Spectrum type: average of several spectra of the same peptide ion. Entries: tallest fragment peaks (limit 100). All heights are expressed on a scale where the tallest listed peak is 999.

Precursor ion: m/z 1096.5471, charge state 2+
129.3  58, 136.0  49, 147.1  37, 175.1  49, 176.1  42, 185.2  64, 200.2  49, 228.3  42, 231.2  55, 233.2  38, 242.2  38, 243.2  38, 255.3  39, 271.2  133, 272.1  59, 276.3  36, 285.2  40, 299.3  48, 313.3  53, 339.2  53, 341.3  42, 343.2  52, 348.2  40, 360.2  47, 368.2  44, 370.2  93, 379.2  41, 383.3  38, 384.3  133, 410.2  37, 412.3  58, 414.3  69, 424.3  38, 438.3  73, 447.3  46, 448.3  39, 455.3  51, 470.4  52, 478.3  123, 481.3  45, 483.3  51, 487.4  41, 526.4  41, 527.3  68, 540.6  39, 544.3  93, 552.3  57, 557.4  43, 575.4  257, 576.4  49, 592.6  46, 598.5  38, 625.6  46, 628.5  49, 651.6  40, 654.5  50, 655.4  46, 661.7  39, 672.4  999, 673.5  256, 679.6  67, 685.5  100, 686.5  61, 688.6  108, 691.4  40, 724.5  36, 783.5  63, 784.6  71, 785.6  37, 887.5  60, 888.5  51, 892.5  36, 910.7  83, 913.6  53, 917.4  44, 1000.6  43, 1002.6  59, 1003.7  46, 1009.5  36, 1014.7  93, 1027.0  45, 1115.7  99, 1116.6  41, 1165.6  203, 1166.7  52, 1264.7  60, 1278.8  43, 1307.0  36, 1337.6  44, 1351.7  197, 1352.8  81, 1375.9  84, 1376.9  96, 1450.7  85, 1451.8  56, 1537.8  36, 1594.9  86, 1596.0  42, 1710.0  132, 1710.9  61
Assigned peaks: y1 +K at 147.1, y4 +PSF at 478.3, y5 +P at 575.4, y6 +P at 672.4, y8 +SQ at 887.5, y9 +D at 1002.6, y10 +Y at 1165.6, y11 +V at 1264.7, y12 +S at 1351.7, y13 +V at 1450.7, y14 +S at 1537.8, y15 +G at 1594.9, y16 +D at 1710.0, b2 +LA at 185.2, b4 +AG at 313.3, b5 +A at 384.3, b6 +V at 483.3, b7 +D at 598.5, y2-H2O at 276.3, y5-H2O at 557.4, y6-H2O at 654.5, y7-NH3 at 783.5, b9-H2O at 724.5, a3 at 228.3, a4 at 285.2, a6 at 455.3, y5 M+1 at 576.4, y6 M+1 at 673.5, y9 M+1 at 1003.7, y10 M+1 at 1166.7, y12 M+1 at 1352.8, y13 M+1 at 1451.8, y15 M+1 at 1596.0, y16 M+1 at 1710.9
Peptide call: LAAGAVDGSVSVYDSQPPPSFK, probability 0.99
Modifications: none | Elemental formula: C98H150N24O33 | Calculated monoisotopic mass: 2191.0797 Da

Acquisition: Taxon: Zea mays. Fragmented by HCD. Fragment tolerance: 0.5 m/z.